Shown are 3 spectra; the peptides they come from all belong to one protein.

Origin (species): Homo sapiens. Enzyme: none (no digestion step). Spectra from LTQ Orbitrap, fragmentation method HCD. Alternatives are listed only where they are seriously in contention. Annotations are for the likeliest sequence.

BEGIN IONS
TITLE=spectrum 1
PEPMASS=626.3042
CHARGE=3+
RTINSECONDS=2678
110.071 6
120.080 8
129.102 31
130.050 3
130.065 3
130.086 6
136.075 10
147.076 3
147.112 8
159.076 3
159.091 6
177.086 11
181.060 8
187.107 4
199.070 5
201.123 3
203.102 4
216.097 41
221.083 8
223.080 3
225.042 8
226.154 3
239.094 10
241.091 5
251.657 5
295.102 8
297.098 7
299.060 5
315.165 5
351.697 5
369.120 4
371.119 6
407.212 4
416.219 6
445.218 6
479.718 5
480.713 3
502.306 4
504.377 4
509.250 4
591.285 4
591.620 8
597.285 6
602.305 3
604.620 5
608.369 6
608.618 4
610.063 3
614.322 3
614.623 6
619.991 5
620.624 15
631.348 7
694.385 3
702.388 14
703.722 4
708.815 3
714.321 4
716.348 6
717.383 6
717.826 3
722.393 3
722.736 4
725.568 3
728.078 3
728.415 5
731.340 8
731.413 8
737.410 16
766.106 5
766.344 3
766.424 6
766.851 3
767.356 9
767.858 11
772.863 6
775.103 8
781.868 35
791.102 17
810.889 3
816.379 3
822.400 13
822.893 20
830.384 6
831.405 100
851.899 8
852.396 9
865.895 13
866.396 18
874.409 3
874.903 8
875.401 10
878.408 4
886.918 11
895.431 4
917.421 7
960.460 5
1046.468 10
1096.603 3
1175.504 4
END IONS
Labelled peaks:
y1-H2O+ 129.102
y1-NH3+ 130.086
y1+ 147.112
immonium W 159.091
b2-NH3+ 199.070
y2-NH3+ 201.123
b2+ 216.097
y4++ 251.657
b3+ 315.165
y6++ 351.697
y7-H2O++ 407.212
y7++ 416.219
y4+ 502.306
b5+ 602.305
y5-NH3+ 614.322
parent-NH3+++ 620.624
y5+ 631.348
y6+ 702.388
b6-NH3+ 714.321
y11++ 716.348
b6+ 731.340
b12++ 766.344
b12++ isotope 766.851
y12-H2O++ 772.863
y12++ 781.868
y13-H2O++ 822.400
y13-NH3++ 822.893
b13++ 830.384
y13++ 831.405
b14++ 865.895
b14++ isotope 866.396
y14-NH3++ 886.918
y14++ 895.431
b7+ 917.421
y8+ 960.460
b8+ 1046.468
b9+ 1175.504
Interpretation: SQVMREWEEAERQAK
Posterior probability: 0.99

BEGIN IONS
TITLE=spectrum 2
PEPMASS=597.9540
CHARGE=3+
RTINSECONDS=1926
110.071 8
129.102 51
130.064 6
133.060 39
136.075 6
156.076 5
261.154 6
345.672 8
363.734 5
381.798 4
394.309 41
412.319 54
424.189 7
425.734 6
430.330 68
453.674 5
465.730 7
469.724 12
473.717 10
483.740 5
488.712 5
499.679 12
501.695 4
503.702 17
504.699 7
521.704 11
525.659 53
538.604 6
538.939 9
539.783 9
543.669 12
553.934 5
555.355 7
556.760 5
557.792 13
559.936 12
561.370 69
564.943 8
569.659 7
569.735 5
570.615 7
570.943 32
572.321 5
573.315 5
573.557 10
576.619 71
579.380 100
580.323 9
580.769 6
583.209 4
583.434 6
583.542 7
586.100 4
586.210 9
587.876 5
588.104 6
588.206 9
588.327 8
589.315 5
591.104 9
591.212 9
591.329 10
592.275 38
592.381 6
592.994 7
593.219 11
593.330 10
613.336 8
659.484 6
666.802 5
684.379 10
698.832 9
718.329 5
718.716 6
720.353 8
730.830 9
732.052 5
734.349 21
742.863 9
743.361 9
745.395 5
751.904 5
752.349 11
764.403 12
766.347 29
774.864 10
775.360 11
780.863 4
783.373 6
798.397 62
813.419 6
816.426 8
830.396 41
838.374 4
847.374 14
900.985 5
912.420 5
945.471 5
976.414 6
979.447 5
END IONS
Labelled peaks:
y1+ 133.060
y2+ 261.154
b6++ 424.189
b7++ 488.712
parent-CH4SO+++ 576.619
parent-NH3+++ 592.275
b10++ 666.802
b5+ 718.329
b11++ 730.830
y6+ 745.395
b12++ 766.347
b6-CH4SO+ 783.373
y7+ 816.426
b13++ 830.396
y13-NH3++ 838.374
b6+ 847.374
b7-CH4SO+ 912.420
y8+ 945.471
b7+ 976.414
Interpretation: VM[+15.9949]REWEEAERQAKN
Posterior probability: 0.98

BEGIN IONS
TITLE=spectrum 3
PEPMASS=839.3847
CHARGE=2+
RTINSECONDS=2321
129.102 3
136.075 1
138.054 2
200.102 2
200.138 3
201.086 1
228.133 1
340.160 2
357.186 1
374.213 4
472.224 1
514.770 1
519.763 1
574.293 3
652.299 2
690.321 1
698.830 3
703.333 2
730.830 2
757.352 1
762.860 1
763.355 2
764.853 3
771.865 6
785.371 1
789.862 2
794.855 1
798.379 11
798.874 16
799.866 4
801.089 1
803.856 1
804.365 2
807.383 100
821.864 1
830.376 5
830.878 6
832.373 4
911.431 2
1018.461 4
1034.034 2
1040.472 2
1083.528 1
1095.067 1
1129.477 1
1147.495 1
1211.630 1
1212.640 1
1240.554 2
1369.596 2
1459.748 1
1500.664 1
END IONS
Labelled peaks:
y2-H2O+ 200.102
a2+ 200.138
y2-NH3+ 201.086
b2+ 228.133
y3-NH3+ 357.186
y3+ 374.213
y5+ 574.293
y10++ 652.299
y6+ 703.333
b11++ 730.830
b12++ 794.855
parent-CH4SO++ 807.383
parent-H2O++ 830.376
parent-NH3++ 830.878
y7+ 832.373
b7-CH4SO+ 911.431
y8+ 1018.461
b8-CH4SO+ 1040.472
y9-H2O+ 1129.477
y9+ 1147.495
b10-CH4SO+ 1240.554
Interpretation: QVM[+15.9949]REWEEAERQA
Posterior probability: 0.99

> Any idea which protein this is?
Amyloid-beta precursor protein (APP, P05067).

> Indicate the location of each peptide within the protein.
SQVMREWEEAERQAK (407-421), QVMREWEEAERQA (408-420), VMREWEEAERQAKN (409-422).

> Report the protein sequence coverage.
2% of the protein: 16 of 770 residues.